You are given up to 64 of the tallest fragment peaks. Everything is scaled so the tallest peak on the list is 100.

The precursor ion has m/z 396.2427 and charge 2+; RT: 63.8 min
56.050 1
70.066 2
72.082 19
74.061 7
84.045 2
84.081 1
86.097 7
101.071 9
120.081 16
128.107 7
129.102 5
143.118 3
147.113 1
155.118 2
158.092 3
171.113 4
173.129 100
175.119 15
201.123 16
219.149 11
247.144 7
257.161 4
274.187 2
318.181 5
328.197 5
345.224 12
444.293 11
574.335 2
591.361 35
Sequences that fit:
1) TVFVAVR: 0.99
Calculated mass: 790.4701 Da
Cleavages seen: 5 of 6
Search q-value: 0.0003
Precursor neutral mass: 790.471 Da
Order not shown by the fragments: T1-V2
Labelled peaks:
ion	m/z
y1	175.119
y2	274.187
y3	345.224
y4	444.293
y5	591.361
b2	201.123
y1-NH3	158.092
y2-NH3	257.161
y3-NH3	328.197
y5-NH3	574.335
a1	74.061
a2	173.129
VA-CO internal	143.118
VA internal	171.113
VF-CO internal	219.149
VF internal	247.144
FVA internal	318.181
imm. V	72.082
imm. F	120.081

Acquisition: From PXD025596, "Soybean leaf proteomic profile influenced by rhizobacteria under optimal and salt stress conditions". Species of origin: Glycine max. Recorded for this sample: material: leaf; setting: growth chamber, vermiculite; time: 28 days after planting. enzyme=trypsin. The mass spectrometer was Q Exactive HF.